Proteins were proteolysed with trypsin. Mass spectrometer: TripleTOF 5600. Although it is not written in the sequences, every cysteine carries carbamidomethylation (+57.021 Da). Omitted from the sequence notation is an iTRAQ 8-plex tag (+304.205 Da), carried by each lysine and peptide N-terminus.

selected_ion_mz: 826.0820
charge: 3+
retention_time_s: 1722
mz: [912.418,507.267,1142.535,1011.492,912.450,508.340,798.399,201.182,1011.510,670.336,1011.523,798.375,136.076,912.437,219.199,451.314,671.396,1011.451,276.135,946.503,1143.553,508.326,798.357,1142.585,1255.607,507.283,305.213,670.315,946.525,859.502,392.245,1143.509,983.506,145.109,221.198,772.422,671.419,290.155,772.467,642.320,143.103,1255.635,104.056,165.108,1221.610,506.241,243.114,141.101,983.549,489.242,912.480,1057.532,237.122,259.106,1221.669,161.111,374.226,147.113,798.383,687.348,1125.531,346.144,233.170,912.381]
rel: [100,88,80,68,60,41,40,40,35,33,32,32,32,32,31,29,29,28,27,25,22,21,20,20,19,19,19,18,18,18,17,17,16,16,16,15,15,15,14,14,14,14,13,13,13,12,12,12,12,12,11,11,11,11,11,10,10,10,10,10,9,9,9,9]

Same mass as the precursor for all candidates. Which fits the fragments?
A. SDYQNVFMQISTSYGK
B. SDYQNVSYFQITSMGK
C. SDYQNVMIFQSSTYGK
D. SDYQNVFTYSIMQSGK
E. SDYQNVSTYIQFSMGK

SDYQNVMIFQSSTYGK, option C. The number of matched b and y ions is 10 for A, 8 for B, 12 for C, 8 for D and 8 for E.

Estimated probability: 99%
Peak identities: 136.076 [imm(Y)] | 305.213 [intact tag] | 392.245 [b1] | 451.314 [y1] | 507.267 [b2] | 508.340 [y2] | 670.336 [b3] | 671.396 [y3] | 798.399 [b4] | 912.437 [b5] | 946.525 [y6] | 983.506 [a6] | 1011.510 [b6] | 1057.532 [y7-NH3] | 1125.531 [b7-NH3] | 1142.535 [b7] | 1255.635 [b8]